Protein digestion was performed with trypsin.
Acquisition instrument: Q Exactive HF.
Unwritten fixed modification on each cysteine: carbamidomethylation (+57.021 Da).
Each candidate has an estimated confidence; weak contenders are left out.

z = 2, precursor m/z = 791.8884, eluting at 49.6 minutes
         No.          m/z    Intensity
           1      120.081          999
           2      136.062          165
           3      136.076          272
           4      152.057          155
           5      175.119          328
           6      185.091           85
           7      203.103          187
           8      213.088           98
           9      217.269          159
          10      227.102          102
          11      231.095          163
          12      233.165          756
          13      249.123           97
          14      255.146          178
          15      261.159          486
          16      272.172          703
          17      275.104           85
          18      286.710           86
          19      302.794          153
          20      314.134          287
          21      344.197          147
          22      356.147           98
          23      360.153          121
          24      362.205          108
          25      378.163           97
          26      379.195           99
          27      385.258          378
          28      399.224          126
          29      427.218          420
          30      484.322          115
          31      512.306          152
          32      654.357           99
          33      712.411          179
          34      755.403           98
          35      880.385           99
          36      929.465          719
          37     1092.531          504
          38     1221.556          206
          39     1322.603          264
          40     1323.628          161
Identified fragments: 175.119 (y_1 +R) | 272.172 (y_2 +P) | 385.258 (y_3 +L) | 484.322 (y_4 +V) | 712.411 (y_6 +NN) | 929.465 (y_8 +GC) | 1092.531 (y_9 +Y) | 1221.556 (y_10 +E) | 1322.603 (y_11 +T) | 261.159 (b_2 +IF) | 362.205 (b_3 +T) | 255.146 (y_2-17) | 344.197 (b_3-18) | 233.165 (a_2) | 249.123 (int(FT)) | 360.153 (int(FTE-18)) | 378.163 (int(FTE)) | 120.081 (F immonium) | 136.076 (Y immonium)
Suggested sequence: IFTEYGCNNVLPR, confident
Molecular formula: C70H107N19O21S
Calculated monoisotopic mass: 1581.7610 Da
Error: +0.8 ppm
Bond coverage: 9 of 12
Protein match: Putative 1,3-beta-glucanosyltransferase (PROFUN_05669, A0A2P6MUG5)
Location: 729-741
Species: Planoprotostelium fungivorum
Observed mass: 1581.762 Da